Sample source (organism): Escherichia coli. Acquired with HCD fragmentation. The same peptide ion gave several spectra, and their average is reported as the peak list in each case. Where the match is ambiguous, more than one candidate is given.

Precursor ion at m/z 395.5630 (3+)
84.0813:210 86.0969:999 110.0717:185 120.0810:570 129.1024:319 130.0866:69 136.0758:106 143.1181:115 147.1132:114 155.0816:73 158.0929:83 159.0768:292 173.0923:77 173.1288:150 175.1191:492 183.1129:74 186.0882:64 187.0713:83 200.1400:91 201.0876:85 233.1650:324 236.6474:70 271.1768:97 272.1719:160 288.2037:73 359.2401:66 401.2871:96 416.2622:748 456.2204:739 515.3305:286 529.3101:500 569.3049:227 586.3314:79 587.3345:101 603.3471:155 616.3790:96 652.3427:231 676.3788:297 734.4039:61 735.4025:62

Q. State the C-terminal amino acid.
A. The residue is arginine (R).

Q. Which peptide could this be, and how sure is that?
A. RSPDITVGAIR (almost certain, 99%)

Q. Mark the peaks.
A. 175.1191: y1 | 288.2037: y2 | 359.2401: y3 | 416.2622: y4 | 515.3305: y5 | 616.3790: y6 | 456.2204: b4 | 569.3049: b5 | 158.0929: y1-NH3 | 271.1768: y2-NH3 | 652.3427: b6-H2O | 86.0969: immonium L/I